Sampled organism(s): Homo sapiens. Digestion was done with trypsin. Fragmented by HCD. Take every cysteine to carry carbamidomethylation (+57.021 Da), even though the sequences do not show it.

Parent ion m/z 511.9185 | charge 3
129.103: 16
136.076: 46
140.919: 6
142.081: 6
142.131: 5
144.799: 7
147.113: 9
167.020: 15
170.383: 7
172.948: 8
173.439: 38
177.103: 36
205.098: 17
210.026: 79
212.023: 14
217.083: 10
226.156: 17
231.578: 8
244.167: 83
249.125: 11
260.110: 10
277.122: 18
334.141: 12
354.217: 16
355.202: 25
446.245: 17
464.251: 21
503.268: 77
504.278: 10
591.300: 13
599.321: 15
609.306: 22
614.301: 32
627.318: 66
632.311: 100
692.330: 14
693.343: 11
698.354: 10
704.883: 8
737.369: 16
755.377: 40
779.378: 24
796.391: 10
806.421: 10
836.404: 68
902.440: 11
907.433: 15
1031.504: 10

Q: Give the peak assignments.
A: 147.113 -> y1 +K, 244.167 -> y2 +P, 503.268 -> y4 +MQ, 632.311 -> y5 +E, 779.378 -> y6 +F, 836.404 -> y7 +G, 907.433 -> y8 +A, 464.251 -> b4, 627.318 -> b5 +Y, 698.354 -> b6 +A, 755.377 -> b7 +G, 902.440 -> b8 +F, 129.103 -> y1-H2O, 226.156 -> y2-H2O, 354.217 -> y3-H2O, 355.202 -> y3-NH3, 614.301 -> y5-H2O, 446.245 -> b4-H2O, 609.306 -> b5-H2O, 737.369 -> b7-H2O, 599.321 -> a5, 177.103 -> int. GF-CO, 205.098 -> int. GF, 249.125 -> int. TF, 260.110 -> int. MQ, 277.122 -> int. FE, 334.141 -> int. GFE, 136.076 -> immonium Y

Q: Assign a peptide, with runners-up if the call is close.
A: KTFSYAGFEMQPK - 0.99

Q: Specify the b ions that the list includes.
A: b4, b5, b6, b7 and b8.

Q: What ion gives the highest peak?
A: m/z 632.311, ion y5, the last 5 residues (EMQPK), charge 1+.

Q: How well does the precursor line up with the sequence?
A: theoretical_mz=511.9184; error=+0.2 ppm.

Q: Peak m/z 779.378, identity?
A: m/z: 779.378 | Ion: y6 | Description: the last 6 residues (FEMQPK), charge 1+